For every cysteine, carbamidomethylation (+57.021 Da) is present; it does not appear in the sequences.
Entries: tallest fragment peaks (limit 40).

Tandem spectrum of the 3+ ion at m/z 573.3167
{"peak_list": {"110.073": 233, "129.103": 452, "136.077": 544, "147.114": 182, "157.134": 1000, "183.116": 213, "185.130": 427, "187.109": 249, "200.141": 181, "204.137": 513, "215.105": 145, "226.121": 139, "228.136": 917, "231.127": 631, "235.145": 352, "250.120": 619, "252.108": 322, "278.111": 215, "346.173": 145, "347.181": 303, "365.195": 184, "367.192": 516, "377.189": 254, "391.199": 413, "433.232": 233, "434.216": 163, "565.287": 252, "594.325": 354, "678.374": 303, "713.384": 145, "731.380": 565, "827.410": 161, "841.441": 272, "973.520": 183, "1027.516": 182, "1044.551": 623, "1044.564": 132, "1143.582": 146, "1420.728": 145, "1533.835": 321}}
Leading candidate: AILNYVANKHNLYGK
Posterior probability: 99%
Chemical formula: C79H124N22O21
Calculated mass: 1716.9311 Da
Precursor mass error: -1.7 ppm
Matched intensity: 62%
Bonds covered: 9 of 14
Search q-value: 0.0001
Neutral mass: 1716.928 Da
Assigned peaks: 110.07 is imm. H, 129.10 is y1-H2O, 136.08 is imm. Y, 147.11 is y1, 157.13 is a2, 185.13 is b2, 187.11 is y2-NH3, 200.14 is int. LN-CO, 204.14 is y2, 228.14 is int. LN, 252.11 is int. HN, 365.20 is int. HNL, 367.19 is y3, 391.20 is int. LNY, 594.33 is y5, 731.38 is y6, 841.44 is b8-H2O, 973.52 is y8, 1027.52 is y9-NH3, 1044.56 is y9, 1420.73 is y12, 1533.84 is y13

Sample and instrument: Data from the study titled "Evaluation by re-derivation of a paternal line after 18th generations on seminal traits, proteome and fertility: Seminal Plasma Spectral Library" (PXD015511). Biological source: Oryctolagus cuniculus. Recorded for this sample: strain: paternal line R; material: seminal plasma; extract: 1D SDS-PAGE gel slices, in-gel trypsin digest. Peptides were produced with trypsin as the protease. Instrument for these spectra: TripleTOF 5600.